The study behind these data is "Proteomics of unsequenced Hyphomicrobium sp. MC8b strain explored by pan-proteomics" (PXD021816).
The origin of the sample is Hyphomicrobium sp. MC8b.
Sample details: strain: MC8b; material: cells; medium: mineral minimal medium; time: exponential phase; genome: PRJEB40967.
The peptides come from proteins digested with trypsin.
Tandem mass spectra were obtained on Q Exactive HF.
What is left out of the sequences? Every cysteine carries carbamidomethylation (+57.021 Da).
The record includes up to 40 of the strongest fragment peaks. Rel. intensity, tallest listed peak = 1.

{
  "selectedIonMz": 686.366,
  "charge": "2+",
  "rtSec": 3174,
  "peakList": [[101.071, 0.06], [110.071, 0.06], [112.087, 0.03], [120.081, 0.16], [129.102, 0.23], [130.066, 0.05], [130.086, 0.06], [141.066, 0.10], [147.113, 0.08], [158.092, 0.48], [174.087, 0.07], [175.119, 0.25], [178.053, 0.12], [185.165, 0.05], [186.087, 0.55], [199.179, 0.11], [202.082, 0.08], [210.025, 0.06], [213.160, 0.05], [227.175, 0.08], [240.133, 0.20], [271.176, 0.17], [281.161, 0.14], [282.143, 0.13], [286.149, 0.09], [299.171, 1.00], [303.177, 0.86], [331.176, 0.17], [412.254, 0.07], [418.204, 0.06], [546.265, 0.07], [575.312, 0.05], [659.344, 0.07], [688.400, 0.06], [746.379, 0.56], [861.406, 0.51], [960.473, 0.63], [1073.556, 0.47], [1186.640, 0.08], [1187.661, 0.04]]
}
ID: NALLVDSIQDQR
Match confidence: firm, 99%
Modifications: none
Chemical formula: C57H98N18O21
Calculated mass: 1370.7154 Da
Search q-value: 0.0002
Observed mass: 1370.717 Da
Order taken from the database: N1-A2
Fragment annotation:
immonium Q: 101.07
immonium R-17: 112.09
a2: 158.09
y1: 175.12
int(LV-28): 185.17
b2: 186.09
int(LL-28): 199.18
int(LV): 213.16
int(LL): 227.18
a3: 271.18
b3-18: 281.16
b3-17: 282.14
y2-17: 286.15
b3: 299.17
y2: 303.18
b4: 412.25
y3: 418.20
y4: 546.27
y5: 659.34
y6: 746.38
y7: 861.41
y8: 960.47
y9: 1073.56
y10: 1186.64